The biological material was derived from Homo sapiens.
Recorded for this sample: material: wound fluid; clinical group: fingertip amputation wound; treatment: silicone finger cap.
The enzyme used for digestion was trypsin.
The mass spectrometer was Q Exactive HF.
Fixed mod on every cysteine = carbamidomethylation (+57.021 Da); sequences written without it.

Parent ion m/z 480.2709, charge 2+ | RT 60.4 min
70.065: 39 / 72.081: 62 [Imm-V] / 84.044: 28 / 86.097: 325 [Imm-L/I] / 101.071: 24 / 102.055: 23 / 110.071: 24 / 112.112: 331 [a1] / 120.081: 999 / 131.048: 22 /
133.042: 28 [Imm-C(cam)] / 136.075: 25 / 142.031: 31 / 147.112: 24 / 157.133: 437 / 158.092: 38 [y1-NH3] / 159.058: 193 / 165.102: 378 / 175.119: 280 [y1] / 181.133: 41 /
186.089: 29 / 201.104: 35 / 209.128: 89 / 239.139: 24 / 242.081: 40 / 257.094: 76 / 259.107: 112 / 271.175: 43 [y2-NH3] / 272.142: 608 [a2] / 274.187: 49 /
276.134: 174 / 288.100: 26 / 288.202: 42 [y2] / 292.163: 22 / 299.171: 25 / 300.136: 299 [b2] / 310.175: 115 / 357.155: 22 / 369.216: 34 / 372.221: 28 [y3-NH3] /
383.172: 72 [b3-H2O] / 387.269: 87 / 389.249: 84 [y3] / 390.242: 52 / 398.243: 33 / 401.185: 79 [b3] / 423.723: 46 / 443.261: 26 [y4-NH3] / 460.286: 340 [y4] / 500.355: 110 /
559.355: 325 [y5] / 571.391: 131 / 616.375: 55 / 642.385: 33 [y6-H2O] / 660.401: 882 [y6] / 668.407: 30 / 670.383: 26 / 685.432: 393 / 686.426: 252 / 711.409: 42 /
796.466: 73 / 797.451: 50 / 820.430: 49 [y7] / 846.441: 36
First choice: (+26)-LCTVATLR
Match confidence: 0.90
Theoretical neutral mass: 958.5270 Da
Share of listed intensity explained: 46%
Bond coverage: 7 of 7
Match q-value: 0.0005
From protein: Albumin (ALB, P02768)
Location: 98-105
Species: Homo sapiens
Order not shown by the fragments: none